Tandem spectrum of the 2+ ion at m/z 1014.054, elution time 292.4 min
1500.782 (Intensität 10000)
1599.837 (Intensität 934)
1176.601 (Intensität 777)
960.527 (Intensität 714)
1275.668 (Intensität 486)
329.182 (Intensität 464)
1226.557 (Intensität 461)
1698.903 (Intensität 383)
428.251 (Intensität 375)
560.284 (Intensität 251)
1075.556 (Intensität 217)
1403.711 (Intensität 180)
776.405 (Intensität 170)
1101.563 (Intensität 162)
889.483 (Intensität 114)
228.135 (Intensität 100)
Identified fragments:
mz,ion
1500.78,y13
1599.84,y14
1176.60,y10
960.53,y8
1275.67,y11
329.18,b3
1698.90,y15
428.25,b4
560.28,y4-NH3
1075.56,y9
776.41,y6
889.48,y7
228.14,internal VQ
Suggested sequence: TVQVVPQVTDAIQAW(diox)IAR
P(correct): 85%
Lower-ranked matches: something unlisted, 15%
Mods: dioxidation on W15; Molecular formula: C90H147N25O28; Calculated monoisotopic mass: 2026.0847 Da; Share of listed intensity explained: 95%; Bond coverage: 9 of 17; Source protein: CTP synthase (BN1205_105030, B6KVB6); Organism: Toxoplasma gondii; Residues the ladder does not order: T1-Q3, P6-Q7, Q13-R18

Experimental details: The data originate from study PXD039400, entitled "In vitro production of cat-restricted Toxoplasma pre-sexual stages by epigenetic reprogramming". The study covers Homo sapiens and Toxoplasma gondii RH. The peptides come from proteins digested with trypsin. Acquisition was done on Q Exactive HF.